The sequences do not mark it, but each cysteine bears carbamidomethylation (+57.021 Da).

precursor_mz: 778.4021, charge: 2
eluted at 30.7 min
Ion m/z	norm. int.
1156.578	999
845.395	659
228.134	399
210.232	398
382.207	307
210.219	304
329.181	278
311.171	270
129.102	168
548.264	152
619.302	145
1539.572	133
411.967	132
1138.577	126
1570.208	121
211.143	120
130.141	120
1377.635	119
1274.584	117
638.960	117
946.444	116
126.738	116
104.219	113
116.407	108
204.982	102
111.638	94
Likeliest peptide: INTAPLTPEAAQDSK
Est. probability: 0.99
PTMs: none | Mass error: +0.4 ppm | Explained intensity: 64% | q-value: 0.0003 | Neutral mass: 1554.790 Da | Residues whose order the peaks leave open: I1-N2, P5-L6, P8-E9, A11-K15
What each peak is:
548.264: y5
619.302: y6
845.395: y8
946.444: y9
1156.578: y11
228.134: b2
329.181: b3
129.102: y1-H2O
1138.577: y11-H2O
311.171: b3-H2O
382.207: b4-H2O
211.143: internal-PL

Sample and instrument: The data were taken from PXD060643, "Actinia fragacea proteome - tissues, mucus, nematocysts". Sample species: Actinia fragacea. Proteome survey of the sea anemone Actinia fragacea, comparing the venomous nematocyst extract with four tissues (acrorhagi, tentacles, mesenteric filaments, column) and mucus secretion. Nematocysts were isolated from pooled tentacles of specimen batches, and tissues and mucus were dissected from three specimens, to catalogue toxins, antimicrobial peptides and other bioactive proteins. Digested with trypsin. The measurements were made on Q Exactive HF.